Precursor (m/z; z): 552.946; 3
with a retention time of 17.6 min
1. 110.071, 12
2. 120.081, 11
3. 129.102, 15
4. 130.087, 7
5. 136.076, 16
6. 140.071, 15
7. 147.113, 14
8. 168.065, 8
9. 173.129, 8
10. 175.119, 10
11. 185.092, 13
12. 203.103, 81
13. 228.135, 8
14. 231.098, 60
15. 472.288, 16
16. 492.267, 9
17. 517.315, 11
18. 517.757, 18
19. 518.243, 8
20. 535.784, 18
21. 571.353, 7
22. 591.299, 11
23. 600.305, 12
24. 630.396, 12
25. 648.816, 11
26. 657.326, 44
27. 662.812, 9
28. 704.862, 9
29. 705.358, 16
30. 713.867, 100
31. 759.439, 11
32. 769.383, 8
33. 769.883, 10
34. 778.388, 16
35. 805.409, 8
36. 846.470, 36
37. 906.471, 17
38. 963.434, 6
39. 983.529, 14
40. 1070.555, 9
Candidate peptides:
1. TELNESHSELTQLR | confident, 99%
PTMs: none
Formula: C68H113N21O27
Theoretical neutral mass: 1655.8115 Da
Matched intensity: 73%
Cleavages seen: 11 of 13
What each peak is: 175.119 y1+, 517.315 y4+, 630.396 y5+, 759.439 y6+, 846.470 y7+, 983.529 y8+, 492.267 y8++, 1070.555 y9+, 535.784 y9++, 600.305 y10++, 657.326 y11++, 713.867 y12++, 778.388 y13++, 231.098 b2+, 591.299 y10-H2O++, 648.816 y11-NH3++, 704.862 y12-H2O++, 705.358 y12-NH3++, 769.383 y13-H2O++, 769.883 y13-NH3++, 203.103 a2+, 228.135 internal-LN, 110.071 H immonium

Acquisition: Sample species: Scophthalmus maximus. The sample: material: liver lipid droplets; time: 48 hours post-injection; treatment: PBS injection (control). Digest: trypsin. Mass spectrometer: Q Exactive HF. Fragmentation method: HCD.